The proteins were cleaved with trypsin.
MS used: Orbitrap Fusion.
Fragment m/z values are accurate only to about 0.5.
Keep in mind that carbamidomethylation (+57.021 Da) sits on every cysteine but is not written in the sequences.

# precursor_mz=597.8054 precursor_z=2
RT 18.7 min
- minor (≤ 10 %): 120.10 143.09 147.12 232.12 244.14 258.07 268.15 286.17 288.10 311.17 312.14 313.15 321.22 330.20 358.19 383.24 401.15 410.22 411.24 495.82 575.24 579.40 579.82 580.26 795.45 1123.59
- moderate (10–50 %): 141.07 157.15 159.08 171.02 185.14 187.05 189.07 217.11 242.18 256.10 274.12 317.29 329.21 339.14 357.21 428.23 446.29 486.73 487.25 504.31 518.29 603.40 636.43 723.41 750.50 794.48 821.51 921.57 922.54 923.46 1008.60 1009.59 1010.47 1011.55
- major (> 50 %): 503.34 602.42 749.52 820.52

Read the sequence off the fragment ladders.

In neutral form, the 2+ precursor at m/z 597.8054 has a mass of 1193.596 Da.

y fragments, read from the C-terminus, starting with one water and one proton (19.018):
y1 147.12: +128.10 = K/Q
y3 317.29: +170.17 = a gap (could be A + V, or G + L/I, in either order)
y(n) 503.34: +186.05 = a gap (could be W, or A + D, or E + G, or S + V, in either order)
y(n) 602.42: +99.08 = V
y(n) 749.52: +147.10 = F
y(n) 820.52: +71.00 = A
y(n) 921.57: +101.05 = T
y(n) 1008.60: +87.03 = S
y(n) 1123.59: +114.99 = D
Going from the last y ion to the whole peptide (MH+): 71.01 = A

For the b series, read from the N-terminus and start from a proton (1.007):
b(n) 187.05: +186.04 = a gap (could be W, or A + D, or E + G, or S + V, in either order)
b(n) 274.12: +87.07 = S

Reading, N- to C-terminus: ADSTAFV(186.05 Da)(170.17 Da)(K/Q) (unresolved stretches are given as masses).

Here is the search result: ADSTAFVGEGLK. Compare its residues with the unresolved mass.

186.05: GE, 186.064 by calculation
170.17: GL, 170.106 by calculation
Peptide mass: 1193.593 Da (calculated).

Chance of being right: 0.99
Peaks accounted for: y1 = 147.12, y3 = 317.29, y5 = 503.34, y6 = 602.42, y7 = 749.52, y8 = 820.52, y9 = 921.57, y10 = 1008.60, y11 = 1123.59, b2 = 187.05, b3 = 274.12, y2-H2O = 242.18, b3-H2O = 256.10, b4-H2O = 357.21, b5-H2O = 428.23, b6-H2O = 575.24, a2 = 159.08, b5 or y4 = 446.29, imm F = 120.10, y5 isotope = 504.31, y6 isotope = 603.40, y7 isotope = 750.50, y8 isotope = 821.51, y9 isotope = 922.54, y10 isotope = 1009.59